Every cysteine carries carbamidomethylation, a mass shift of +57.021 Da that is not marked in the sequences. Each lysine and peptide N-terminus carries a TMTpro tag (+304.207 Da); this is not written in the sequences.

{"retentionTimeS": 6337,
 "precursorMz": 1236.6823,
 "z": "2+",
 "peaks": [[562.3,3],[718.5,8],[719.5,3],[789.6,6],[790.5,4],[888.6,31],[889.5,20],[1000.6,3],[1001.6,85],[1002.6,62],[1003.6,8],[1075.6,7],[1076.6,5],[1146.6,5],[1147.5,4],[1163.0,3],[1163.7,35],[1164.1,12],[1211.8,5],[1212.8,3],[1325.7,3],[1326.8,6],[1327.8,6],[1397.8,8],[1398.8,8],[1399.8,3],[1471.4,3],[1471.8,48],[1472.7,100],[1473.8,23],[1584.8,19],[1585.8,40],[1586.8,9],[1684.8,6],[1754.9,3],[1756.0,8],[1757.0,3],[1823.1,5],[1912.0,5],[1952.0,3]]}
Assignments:
m/z 1075.6: y9
m/z 1146.6: y10 +A
m/z 1471.8: y13 +PLD
m/z 1584.8: y14 +L
m/z 1754.9: y16 +AV
m/z 562.3: b3 +SAV
m/z 718.5: b5 +GV
m/z 789.6: b6 +A
m/z 888.6: b7 +V
m/z 1001.6: b8 +L
m/z 1211.8: b10 +PL
m/z 1326.8: b11 +D
m/z 1397.8: b12 +A
m/z 719.5: b5 iso1
m/z 790.5: b6 iso1
m/z 889.5: b7 iso1
m/z 1002.6: b8 iso1
m/z 1076.6: y9 iso1
m/z 1212.8: b10 iso1
m/z 1327.8: b11 iso1
m/z 1398.8: b12 iso1
Likeliest peptide: SAVGVAVLPLDAPVEVEFQVE
Confidence in the match: very likely
Calculated mass: 2471.3484 Da
Precursor mass error: +0.7 ppm
Bond coverage: 8 of 20
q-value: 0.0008
Protein's organism: Streptomyces formicae
Precursor neutral mass: 2471.350 Da
Peptide ends: one end was not made by the enzyme
Order taken from the database: S1-V3, G4-V5, P9-L10, P13-E21

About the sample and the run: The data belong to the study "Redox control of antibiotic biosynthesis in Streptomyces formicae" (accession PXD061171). Organism of origin: Streptomyces formicae. Recorded for this sample: material: whole-cell biomass; medium: SFM agar; time: 5 days growth. The digesting enzyme was trypsin. The peptide ions were fragmented by CID; the mass spectrometer was Orbitrap Eclipse. Fragment masses are of low resolution, good to about 0.5 m/z.